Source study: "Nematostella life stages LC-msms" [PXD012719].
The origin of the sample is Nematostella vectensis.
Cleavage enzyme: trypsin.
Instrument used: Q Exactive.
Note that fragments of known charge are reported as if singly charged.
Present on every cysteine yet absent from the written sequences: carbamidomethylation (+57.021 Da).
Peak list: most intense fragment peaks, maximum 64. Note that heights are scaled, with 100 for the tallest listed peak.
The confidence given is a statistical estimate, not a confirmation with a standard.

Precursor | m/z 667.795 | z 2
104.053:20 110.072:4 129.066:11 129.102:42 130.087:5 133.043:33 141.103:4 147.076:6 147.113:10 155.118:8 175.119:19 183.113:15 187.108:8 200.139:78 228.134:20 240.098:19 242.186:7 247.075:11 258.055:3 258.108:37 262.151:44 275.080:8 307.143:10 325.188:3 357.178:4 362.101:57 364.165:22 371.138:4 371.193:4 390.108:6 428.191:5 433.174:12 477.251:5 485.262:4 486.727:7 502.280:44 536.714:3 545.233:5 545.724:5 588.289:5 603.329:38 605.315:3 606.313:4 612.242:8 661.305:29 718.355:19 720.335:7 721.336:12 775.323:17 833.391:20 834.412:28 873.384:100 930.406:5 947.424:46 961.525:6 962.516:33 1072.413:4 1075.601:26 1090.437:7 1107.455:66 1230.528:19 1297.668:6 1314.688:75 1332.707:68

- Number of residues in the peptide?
  It contains 11 residues.

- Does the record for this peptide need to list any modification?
  No.

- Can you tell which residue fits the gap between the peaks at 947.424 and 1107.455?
  Between the peaks lies a gap of 160.031, matching cysteine (C) with carbamidomethylation, for which the residue mass is 160.031.

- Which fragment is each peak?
  175.119 y1
502.280 y4
603.329 y5
718.355 y6
947.424 y8
1107.455 y9
228.134 b2
930.406 y8-NH3
1090.437 y9-NH3
371.138 b3-NH3
200.139 a2
390.108 internal CND
104.053 imm M
133.043 imm C(cam)

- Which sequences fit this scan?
  1. NLCNDDTPMVR - 99%